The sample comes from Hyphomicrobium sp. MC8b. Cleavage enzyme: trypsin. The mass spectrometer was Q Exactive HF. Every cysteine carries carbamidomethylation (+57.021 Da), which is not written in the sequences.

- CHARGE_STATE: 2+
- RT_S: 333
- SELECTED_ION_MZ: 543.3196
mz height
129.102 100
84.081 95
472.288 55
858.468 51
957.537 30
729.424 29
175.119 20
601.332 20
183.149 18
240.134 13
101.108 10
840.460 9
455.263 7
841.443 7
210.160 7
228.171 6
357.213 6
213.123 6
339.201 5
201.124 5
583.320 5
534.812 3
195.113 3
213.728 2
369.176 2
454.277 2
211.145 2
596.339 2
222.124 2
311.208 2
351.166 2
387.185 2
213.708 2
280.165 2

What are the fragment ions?
84.081 imm K-NH3, 101.108 a1, 175.119 y1, 201.124 internal-TV, 210.160 b2-H2O, 211.145 b2-NH3, 228.171 b2, 339.201 b3-H2O, 357.213 b3, 369.176 internal-EKE-H2O, 387.185 internal-EKE, 454.277 y4-H2O, 455.263 y4-NH3, 472.288 y4, 583.320 y5-H2O, 596.339 b5-H2O, 601.332 y5, 729.424 y6, 840.460 y7-H2O, 841.443 y7-NH3, 858.468 y7, 957.537 y8

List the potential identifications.
KVEKEPTVR
Certainty: high

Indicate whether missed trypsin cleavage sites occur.
Cleavage did not occur after K1 and K4; the total is 2.

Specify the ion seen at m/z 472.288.
It is y4 at m/z 472.288: the last 4 residues (PTVR), charge 1+.

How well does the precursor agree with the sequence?
Taking 543.3193 as the calculated m/z, the error equals +0.5 ppm.